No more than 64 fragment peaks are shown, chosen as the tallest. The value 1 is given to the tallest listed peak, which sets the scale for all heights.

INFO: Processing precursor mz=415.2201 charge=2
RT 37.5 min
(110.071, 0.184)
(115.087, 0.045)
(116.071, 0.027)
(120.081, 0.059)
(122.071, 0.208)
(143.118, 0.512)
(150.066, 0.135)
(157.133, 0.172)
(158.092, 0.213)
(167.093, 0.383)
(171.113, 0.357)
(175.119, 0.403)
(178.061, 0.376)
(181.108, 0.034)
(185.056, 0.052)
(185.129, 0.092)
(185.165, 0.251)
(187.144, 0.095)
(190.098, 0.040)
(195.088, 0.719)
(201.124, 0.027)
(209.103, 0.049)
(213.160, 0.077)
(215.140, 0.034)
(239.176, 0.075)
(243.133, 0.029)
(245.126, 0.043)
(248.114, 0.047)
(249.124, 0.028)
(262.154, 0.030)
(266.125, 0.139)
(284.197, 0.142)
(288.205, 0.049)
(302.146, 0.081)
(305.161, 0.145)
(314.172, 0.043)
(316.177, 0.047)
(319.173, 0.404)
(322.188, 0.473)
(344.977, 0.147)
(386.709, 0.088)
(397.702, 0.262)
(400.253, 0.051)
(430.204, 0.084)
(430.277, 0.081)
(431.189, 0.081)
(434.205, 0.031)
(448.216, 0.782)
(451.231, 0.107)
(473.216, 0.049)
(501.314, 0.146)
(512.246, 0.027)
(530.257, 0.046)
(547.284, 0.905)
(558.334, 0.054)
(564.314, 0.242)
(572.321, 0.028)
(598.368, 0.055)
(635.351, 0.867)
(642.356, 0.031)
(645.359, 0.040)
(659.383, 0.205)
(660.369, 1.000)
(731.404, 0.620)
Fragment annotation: 175.119: y1 +R, 322.188: y2 +F, 451.231: y3 +E, 564.314: y4 +I, 635.351: y5 +A, 386.709: y6^2 +H, 195.088: b2 +GH, 266.125: b3 +A, 158.092: y1-NH3, 305.161: y2-NH3, 434.205: y3-NH3, 547.284: y4-NH3, 248.114: b3-H2O, 167.093: a2, 157.133: int. AI-CO, 181.108: int. HA-CO, 185.129: int. AI, 209.103: int. HA, 215.140: int. IE-CO, 243.133: int. IE, 314.172: int. AIE, 110.071: imm H, 120.081: imm F
Call: GHAIEFR
Confidence: very high, 99%
PTMs: none; Intensity explained: 44%; From protein: Biotin-dependent acyl-coenzyme A carboxylase alpha3 subunit (accA3, P96890); Position in protein: 341-347; Observed mass: 828.426 Da
Further peaks fit a co-eluting peptide: VALVEGSR [z=2] - 171.113: b2, 284.197: b3, 319.173: y3, 448.216: y4, 660.369: y6, 731.404: y7

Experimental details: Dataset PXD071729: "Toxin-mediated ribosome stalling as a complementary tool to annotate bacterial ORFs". Taxonomy: Mycobacterium tuberculosis H37Rv. The digestion used trypsin. The peptides were measured on Orbitrap Eclipse.